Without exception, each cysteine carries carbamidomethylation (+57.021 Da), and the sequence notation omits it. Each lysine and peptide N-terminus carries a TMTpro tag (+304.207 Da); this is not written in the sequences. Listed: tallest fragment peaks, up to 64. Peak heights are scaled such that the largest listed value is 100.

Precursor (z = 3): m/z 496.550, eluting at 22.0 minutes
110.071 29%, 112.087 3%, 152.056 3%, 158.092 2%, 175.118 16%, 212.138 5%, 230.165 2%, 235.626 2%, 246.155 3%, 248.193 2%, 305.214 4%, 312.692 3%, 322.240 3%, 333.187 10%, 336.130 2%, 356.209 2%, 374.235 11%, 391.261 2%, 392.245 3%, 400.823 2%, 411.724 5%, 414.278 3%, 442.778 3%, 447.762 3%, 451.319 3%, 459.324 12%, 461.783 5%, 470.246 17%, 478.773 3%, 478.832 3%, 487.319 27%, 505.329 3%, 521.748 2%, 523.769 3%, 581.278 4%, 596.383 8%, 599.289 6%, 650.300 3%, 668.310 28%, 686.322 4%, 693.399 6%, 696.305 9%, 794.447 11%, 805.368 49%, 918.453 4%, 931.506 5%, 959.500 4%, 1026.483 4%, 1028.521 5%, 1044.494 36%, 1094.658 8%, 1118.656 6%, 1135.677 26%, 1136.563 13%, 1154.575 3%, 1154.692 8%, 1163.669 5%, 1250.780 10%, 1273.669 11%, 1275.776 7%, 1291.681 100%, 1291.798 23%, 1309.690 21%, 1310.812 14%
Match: S(+79.97)IHS(+79.97)EHSAR
P(correct): 99%
Could also be: none close
Chemical formula: C49[13C]7H93N17[15N]2O24P2
Bond coverage: 5 of 8
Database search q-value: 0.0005
Taxon: Mus musculus
Neutral mass: 1486.628 Da
Ion assignments:
110.071 29% (Imm-H), 112.087 3% (Imm-R-NH3), 152.056 3% (n/a), 158.092 2% (y1-NH3), 175.118 16% (y1), 212.138 5% (n/a), 230.165 2% (n/a), 235.626 2% (y4(2+)), 246.155 3% (y2), 248.193 2% (n/a), 305.214 4% (whole tag), 312.692 3% (b3-H3PO4(2+)), 322.240 3% (n/a), 333.187 10% (y3), 336.130 2% (n/a), 356.209 2% (n/a), 374.235 11% (n/a), 391.261 2% (n/a), 392.245 3% (n/a), 400.823 2% (n/a), 411.724 5% (n/a), 414.278 3% (n/a), 442.778 3% (n/a), 447.762 3% (n/a), 451.319 3% (n/a), 459.324 12% (n/a), 461.783 5% (n/a), 470.246 17% (y4), 478.773 3% (n/a), 478.832 3% (n/a), 487.319 27% (b2-H3PO4), 505.329 3% (n/a), 521.748 2% (n/a), 523.769 3% (n/a), 581.278 4% (y5-H2O), 596.383 8% (n/a), 599.289 6% (y5), 650.300 3% (n/a), 668.310 28% (y6-H3PO4), 686.322 4% (n/a), 693.399 6% (n/a), 696.305 9% (n/a), 794.447 11% (n/a), 805.368 49% (y7-H3PO4), 918.453 4% (y8-H3PO4), 931.506 5% (n/a), 959.500 4% (n/a), 1026.483 4% (n/a), 1028.521 5% (n/a), 1044.494 36% (n/a), 1094.658 8% (n/a), 1118.656 6% (n/a), 1135.677 26% (n/a), 1136.563 13% (n/a), 1154.575 3% (n/a), 1154.692 8% (n/a), 1163.669 5% (n/a), 1250.780 10% (n/a), 1273.669 11% (n/a), 1275.776 7% (n/a), 1291.681 100% (n/a), 1291.798 23% (n/a), 1309.690 21% (n/a), 1310.812 14% (n/a)

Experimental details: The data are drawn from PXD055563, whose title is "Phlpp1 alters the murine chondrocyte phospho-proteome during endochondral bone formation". The sample is from Mus musculus. The sample: material: chondrocytes; extract: phosphopeptide enriched (Fe-NTA); fraction: 12. Proteins were subjected to digestion with trypsin. The instrument was Orbitrap Fusion Lumos.